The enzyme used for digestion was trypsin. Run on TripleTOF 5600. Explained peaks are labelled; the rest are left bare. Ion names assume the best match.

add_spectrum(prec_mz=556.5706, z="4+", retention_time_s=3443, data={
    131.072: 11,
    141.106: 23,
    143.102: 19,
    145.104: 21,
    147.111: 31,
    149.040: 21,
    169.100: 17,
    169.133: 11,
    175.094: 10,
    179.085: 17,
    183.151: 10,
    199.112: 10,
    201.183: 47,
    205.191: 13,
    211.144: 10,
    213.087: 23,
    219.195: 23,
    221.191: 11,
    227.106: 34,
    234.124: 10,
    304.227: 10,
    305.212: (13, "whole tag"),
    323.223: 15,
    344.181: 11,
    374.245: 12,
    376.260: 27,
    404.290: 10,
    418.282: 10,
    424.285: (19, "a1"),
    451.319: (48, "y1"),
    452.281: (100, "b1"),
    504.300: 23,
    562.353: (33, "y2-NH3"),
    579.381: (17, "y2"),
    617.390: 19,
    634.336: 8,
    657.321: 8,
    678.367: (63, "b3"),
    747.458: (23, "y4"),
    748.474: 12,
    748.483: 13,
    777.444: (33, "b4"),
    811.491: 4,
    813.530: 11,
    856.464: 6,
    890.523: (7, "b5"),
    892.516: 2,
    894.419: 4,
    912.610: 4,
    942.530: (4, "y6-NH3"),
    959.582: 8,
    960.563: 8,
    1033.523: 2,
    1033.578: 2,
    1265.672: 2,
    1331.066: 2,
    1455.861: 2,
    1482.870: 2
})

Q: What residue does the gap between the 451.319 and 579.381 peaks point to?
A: A difference of 128.062 is observed; it matches glutamine (Q), residue mass 128.059.

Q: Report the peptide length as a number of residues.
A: Residue count: 14.

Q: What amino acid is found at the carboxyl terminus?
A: K, lysine.

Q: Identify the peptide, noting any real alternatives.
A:
#1 [iTRAQ8plex]-FPEVIINFPDPAQK[iTRAQ8plex]	firm, 99%

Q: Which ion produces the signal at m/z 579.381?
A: m/z 579.381: y2, the last 2 residues (QK), charge 1+.

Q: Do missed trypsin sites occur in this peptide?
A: Missed cleavages: none.

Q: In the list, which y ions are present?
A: y1, y2 and y4.

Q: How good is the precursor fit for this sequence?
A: The expected m/z is 556.5713, making the error -1.2 ppm.